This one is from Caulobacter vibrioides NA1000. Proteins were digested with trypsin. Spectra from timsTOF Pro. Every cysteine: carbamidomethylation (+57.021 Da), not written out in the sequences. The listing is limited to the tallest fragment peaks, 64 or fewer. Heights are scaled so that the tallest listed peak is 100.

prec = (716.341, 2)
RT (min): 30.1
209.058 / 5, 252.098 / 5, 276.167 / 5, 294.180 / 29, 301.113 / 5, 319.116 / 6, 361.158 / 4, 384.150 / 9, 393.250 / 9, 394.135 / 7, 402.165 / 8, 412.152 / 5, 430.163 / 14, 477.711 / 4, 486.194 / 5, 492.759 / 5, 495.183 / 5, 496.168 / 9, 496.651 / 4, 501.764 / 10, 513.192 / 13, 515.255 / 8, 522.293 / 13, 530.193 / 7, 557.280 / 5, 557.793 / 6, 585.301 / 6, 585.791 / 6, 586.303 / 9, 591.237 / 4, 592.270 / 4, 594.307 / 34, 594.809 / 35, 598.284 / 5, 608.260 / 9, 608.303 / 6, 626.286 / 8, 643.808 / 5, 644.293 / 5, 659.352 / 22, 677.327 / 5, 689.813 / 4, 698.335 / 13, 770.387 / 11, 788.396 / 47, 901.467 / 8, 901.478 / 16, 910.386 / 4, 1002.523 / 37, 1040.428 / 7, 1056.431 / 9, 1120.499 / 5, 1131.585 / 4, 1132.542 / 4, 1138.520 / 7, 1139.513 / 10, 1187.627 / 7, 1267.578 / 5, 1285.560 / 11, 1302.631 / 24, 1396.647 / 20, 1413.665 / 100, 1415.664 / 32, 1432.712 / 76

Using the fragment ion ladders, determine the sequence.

A neutral mass of 1430.667 Da follows from the precursor at m/z 716.341 with charge 2+.

y ladder (C-terminus first), start = water + proton (19.018):
y2 294.180: +275.162 = tentatively F + K, order unknown
y3 393.250: +99.070 = V
y4 522.293: +129.043 = E
y5 659.352: +137.059 = H
y6 788.396: +129.044 = E
y7 901.478: +113.082 = L/I
y8 1002.523: +101.045 = T
y ion 1302.631: +300.108 = tentatively H + Y, or N + W, order unknown
What is left from the last y ion to MH+: 129.04 = E

Stepping through the b ions from the N-terminus, beginning from a proton (1.007):
b ion 430.163: +429.156 = a stretch of undetermined residues
b ion 644.293: +214.130 = tentatively L/I + T, order unknown
b ion 910.386: +266.093 = tentatively E + H, order unknown
b ion 1285.560: +375.174 = a stretch of undetermined residues
Remainder from the last b ion to MH+ minus water: 128.10 = K

From b 1285.560, y 294.180 and the neutral mass: 147.06 = F

What the steps support is E<300.108>TLEHEVFK; they leave the rest open. L = Leu or Ile.

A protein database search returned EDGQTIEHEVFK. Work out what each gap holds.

300.108 = DGQ (calculated 300.107)
Whole peptide: calculated 1430.668 Da, measured 1430.667.

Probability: 0.99
What each peak is:
| m/z | ion |
|---|---|
| 788.396 | y6 |
| 1002.523 | y8 |
| 594.809 | y10²⁺ isotope |
| 594.307 | y10²⁺ |
| 294.180 | y2 |
| 1302.631 | y11 |
| 659.352 | y5 |
| 901.478 | y7 |
| 430.163 | b4 |
| 513.192 | b5-H2O |
| 522.293 | y4 |
| 770.387 | y6-H2O |
| 1285.560 | b11 |
| 501.764 | y8²⁺ |
| 393.250 | y3 |
| 626.286 | b6-H2O |
| 402.165 | a4 |
| 1187.627 | y10 |
| 1138.520 | b10 |
| 585.301 | y10-H2O²⁺ |
| 585.791 | y10-NH3²⁺ |
| 1120.499 | b10-H2O |
| 557.280 | y9-NH3²⁺ |
| 492.759 | y8-H2O²⁺ |
| 412.152 | b4-H2O |
| 644.293 | b6 |
| 301.113 | internal DGQ |
| 1267.578 | b11-H2O |
| 910.386 | b8 |